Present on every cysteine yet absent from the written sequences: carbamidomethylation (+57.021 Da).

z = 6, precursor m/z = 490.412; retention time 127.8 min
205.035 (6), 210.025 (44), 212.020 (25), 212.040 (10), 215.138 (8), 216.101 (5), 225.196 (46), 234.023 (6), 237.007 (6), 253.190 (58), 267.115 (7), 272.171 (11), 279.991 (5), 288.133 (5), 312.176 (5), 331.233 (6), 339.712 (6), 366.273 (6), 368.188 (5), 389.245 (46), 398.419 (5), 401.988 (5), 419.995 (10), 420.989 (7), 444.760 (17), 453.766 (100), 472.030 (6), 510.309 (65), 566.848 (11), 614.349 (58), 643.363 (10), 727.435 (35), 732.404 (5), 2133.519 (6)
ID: WEYMHSPSENSKEAEILEVLRHPR
ID confidence: strong, 90%
Share of listed intensity explained: 40%
Backbone bonds with an ion: 6 of 23
From protein: Oxygen-dependent coproporphyrinogen-III oxidase, mitochondrial (CPOX, P36551)
Protein positions: 427-450
Residues whose order the peaks leave open: W1-E15, L20-H22, P23-R24
Peak assignments: y_2 (272.171), y_5(2+) (339.712), y_6(2+) (389.245), y_7(2+) (453.766), y_8(2+) (510.309), y_9(2+) (566.848), y_7-18(2+) (444.760), a_2 (288.133)

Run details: The study covers Homo sapiens and Mus musculus. The peptides result from digestion with trypsin. The mass spectrometer was Q Exactive.